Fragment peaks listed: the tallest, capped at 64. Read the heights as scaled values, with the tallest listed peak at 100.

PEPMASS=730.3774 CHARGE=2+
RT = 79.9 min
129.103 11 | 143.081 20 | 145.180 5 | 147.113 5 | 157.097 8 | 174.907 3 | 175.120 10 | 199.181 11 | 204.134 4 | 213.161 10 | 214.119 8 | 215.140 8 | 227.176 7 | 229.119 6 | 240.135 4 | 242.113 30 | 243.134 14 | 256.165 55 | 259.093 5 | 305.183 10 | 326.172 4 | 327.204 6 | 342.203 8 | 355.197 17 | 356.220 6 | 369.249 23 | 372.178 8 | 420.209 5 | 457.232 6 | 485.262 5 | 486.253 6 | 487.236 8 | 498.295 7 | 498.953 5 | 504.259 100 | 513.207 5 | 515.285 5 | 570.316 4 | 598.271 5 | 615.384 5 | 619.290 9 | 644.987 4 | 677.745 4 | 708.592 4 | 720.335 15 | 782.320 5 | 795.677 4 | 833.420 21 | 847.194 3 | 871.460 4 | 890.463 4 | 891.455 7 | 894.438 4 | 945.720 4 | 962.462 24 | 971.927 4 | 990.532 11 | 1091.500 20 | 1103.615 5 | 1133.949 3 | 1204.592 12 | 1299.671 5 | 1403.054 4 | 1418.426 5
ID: (carb)-VLLEELTDPTMR
Match confidence: 99%
Modifications: carbamylation on the N-terminus
Mass error: +1.0 ppm
Share of listed intensity explained: 61%
Explained peaks:
175.120,y1+
504.259,y4+
619.290,y5+
720.335,y6+
833.420,y7+
962.462,y8+
1091.500,y9+
1204.592,y10+
143.081,b1+
256.165,b2+
369.249,b3+
498.295,b4+
486.253,y4-H2O+
487.236,y4-NH3+
1299.671,y11-H2O+
199.181,internal-LL-CO
215.140,internal-LT
227.176,internal-LL
243.134,internal-LE
259.093,internal-EE
356.220,internal-LLE
372.178,internal-LEE
485.262,internal-LLEE

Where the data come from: The sample material stems from Homo sapiens. Conditions of this sample: clinical group: histologically normal; time: adult; material: monocytes; extract: basic reversed-phase peptide fractionation; method: basic reversed-phase fractionation, LTQ Orbitrap Elite; fraction: 11. The proteins were cleaved with trypsin. These are HCD spectra.